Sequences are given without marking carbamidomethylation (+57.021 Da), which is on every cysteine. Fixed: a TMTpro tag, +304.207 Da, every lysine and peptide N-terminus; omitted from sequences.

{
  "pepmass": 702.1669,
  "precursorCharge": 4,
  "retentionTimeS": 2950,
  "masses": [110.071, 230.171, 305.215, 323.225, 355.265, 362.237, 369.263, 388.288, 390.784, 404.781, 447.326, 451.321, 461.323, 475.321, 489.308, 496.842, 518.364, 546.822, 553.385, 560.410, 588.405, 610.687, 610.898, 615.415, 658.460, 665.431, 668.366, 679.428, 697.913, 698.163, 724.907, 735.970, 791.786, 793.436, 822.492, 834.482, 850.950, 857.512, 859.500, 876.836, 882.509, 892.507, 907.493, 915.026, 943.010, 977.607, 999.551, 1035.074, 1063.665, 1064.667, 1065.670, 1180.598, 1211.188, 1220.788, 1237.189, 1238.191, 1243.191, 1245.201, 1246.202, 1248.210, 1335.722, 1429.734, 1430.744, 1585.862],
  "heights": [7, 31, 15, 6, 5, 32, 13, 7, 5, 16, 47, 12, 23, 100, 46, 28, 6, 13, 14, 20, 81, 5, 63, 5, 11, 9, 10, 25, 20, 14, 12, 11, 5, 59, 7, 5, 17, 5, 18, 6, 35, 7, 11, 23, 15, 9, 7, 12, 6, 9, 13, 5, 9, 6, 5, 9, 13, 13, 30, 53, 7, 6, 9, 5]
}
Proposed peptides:
* KALAIDHLNEDQLREK, firm
Modifications: only the fixed ones
Calculated monoisotopic mass: 2804.6330 Da
Backbone bonds with an ion: 11 of 15
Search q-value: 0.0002
Organism: Mus musculus
Fragment ions:
y1: 451.321
y5: 977.607
y5(2+): 489.308
y6(2+): 546.822
y8: 1335.722
y8(2+): 668.366
y9(2+): 724.907
y10: 1585.862
y10(2+): 793.436
y11(2+): 850.950
y12(2+): 907.493
y13(2+): 943.010
y14(2+): 999.551
y15(2+): 1035.074
b1(2+): 369.263
b2(2+): 404.781
b3(2+): 461.323
b4(2+): 496.842
b5(2+): 553.385
b6: 1220.788
b6(2+): 610.898
b7(2+): 679.428
b8(2+): 735.970
b10(2+): 857.512
b11(2+): 915.026
prec-17(4+): 697.913
immonium H: 110.071
intact tag: 305.215
prec-17(4+) isotope: 698.163

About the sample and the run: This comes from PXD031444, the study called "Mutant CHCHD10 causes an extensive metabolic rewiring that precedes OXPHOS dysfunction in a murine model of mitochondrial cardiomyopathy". The sample was obtained from Mus musculus. Sample conditions: material: heart. Proteins were proteolysed with trypsin. Which instrument and fragmentation? Orbitrap Fusion Lumos and HCD.